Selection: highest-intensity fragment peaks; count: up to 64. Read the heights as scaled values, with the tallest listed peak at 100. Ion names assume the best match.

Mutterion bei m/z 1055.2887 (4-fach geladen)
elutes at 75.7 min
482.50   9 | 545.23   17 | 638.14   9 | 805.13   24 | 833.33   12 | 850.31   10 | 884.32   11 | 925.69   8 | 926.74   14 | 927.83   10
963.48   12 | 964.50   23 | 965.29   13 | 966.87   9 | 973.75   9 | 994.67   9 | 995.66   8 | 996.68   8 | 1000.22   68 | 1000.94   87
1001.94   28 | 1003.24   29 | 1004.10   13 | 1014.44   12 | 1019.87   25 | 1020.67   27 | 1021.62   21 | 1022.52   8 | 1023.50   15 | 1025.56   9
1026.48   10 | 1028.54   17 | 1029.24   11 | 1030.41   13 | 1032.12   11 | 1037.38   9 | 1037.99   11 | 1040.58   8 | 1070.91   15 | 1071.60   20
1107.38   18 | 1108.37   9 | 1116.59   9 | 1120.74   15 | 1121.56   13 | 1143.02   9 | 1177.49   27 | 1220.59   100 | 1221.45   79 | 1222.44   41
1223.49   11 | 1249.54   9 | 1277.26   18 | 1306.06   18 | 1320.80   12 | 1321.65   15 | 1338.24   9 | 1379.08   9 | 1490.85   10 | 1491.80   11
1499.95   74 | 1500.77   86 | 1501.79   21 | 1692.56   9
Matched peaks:
545.23 y5
805.13 y15++
833.33 b14++ or b6-NH3
850.31 b6
963.48 b7
964.50 y17++
1000.22 y27+++
1000.94 b26+++
1014.44 y18++
1030.41 b18-H2O++
1037.99 y28+++
1040.58 y10-H2O
1070.91 y19++
1107.38 b9
1108.37 b9 13C
1120.74 y20++
1177.49 y21++
1220.59 y22++ or b10
1277.26 y23++
1306.06 b22++
1320.80 y24++
1499.95 y27++
1500.77 b26++
Sequences that fit: {"[Carbamidomethyl]-C[Carbamidomethyl]RC[Carbamidomethyl]TNTISGIPFNSISLVNVYRPGVHC[Carbamidomethyl]ADVEVIATLK": "outside chance"}
Neutral mass: 4217.126 Da

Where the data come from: The protease here was trypsin. Note that fragmentation was by CID. MS2 resolution: low (0.5 m/z tolerance).